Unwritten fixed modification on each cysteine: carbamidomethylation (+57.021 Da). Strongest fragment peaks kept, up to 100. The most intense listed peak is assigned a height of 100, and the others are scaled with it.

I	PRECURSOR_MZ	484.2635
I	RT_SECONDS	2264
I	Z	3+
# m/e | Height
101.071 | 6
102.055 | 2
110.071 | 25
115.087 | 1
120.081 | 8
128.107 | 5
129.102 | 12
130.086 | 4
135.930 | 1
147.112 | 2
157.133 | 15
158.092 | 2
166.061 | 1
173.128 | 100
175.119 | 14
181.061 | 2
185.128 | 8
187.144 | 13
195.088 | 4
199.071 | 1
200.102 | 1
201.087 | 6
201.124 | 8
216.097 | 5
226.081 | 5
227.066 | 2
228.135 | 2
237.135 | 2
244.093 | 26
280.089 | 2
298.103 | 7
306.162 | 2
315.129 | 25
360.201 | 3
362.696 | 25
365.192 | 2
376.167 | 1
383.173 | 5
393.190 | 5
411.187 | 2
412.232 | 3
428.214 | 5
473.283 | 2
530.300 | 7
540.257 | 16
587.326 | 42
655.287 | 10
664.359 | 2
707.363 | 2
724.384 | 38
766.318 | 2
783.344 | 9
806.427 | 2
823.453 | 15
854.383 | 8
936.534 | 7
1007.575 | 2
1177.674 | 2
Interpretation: SLNEALVHGGIANR
Chance of being right: 65%
Alternative assignments: SLNEALVHGGLANR (confidence 30%)
Leucine and isoleucine cannot be told apart here.
Assignments, assuming the first:
m/z 175.119: y1
m/z 360.201: y3
m/z 473.283: y4
m/z 530.300: y5
m/z 587.326: y6
m/z 724.384: y7
m/z 362.696: y7 2+
m/z 823.453: y8
m/z 412.232: y8 2+
m/z 936.534: y9
m/z 1007.575: y10
m/z 201.124: b2
m/z 158.092: y1-NH3
m/z 707.363: y7-NH3
m/z 806.427: y8-NH3
m/z 173.128: a2
m/z 157.133: AL-CO internal
m/z 185.128: AL internal
m/z 195.088: HG internal
m/z 201.087: EA internal
m/z 216.097: NE-CO internal
m/z 226.081: NE-H2O internal
m/z 228.135: LN internal
m/z 237.135: VH internal
m/z 244.093: NE internal
m/z 315.129: NEA internal
m/z 365.192: HGGI internal
m/z 428.214: LNEA internal
m/z 102.055: E immonium
m/z 110.071: H immonium

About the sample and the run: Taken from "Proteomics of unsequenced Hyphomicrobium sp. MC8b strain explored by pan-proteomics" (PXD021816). Taxonomy: Hyphomicrobium sp. MC8b. Experimental condition: strain: MC8b; material: cells; medium: mineral minimal medium; time: exponential phase; genome: PRJEB40967. The proteins had been digested by trypsin. These spectra were measured on Q Exactive HF.